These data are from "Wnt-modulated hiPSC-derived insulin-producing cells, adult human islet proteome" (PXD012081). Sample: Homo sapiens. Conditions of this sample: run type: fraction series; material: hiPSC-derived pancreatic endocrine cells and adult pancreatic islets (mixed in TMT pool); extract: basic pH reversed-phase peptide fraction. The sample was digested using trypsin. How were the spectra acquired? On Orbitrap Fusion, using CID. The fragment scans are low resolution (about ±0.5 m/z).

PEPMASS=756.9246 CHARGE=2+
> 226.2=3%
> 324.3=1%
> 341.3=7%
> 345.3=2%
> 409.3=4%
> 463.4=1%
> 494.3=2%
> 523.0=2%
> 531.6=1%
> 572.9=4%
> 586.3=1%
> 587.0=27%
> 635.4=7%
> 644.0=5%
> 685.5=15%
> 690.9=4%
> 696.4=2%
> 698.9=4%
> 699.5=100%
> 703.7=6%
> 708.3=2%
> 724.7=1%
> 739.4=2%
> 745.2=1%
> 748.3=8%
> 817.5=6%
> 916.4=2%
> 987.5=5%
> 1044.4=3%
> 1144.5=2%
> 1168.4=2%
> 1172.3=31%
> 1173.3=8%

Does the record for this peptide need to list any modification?
Yes. Modification(s): a TMT 6/10/11-plex tag on the N-terminus and a TMT 6/10/11-plex tag on K2.

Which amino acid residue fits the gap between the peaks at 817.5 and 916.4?
The residue matching the gap of 98.9 is valine (V), residue mass 99.1.

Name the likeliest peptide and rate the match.
[+229.1629]-DK[+229.1629]DVAGQPQP
Assignment confidence: 0.99

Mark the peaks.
[(341.3, "y(3)"), (587.0, "b(7)++"), (635.4, "b(8)++"), (685.5, "b(2)-NH3"), (699.5, "b(9)++"), (817.5, "b(3)"), (916.4, "b(4)"), (987.5, "b(5)"), (1044.4, "b(6)"), (1168.4, "y(9)"), (1172.3, "b(7)"), (1173.3, "b(7) isotope")]

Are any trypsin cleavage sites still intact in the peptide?
The missed-cleavage count is 1, with no cut after K2.

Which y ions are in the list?
y3 and y9.

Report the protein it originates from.
Large neutral amino acids transporter small subunit 2 (SLC7A8, Q9UHI5), residues 526 to 535.

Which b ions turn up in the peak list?
b3, b4, b5, b6, b7, b8 and b9.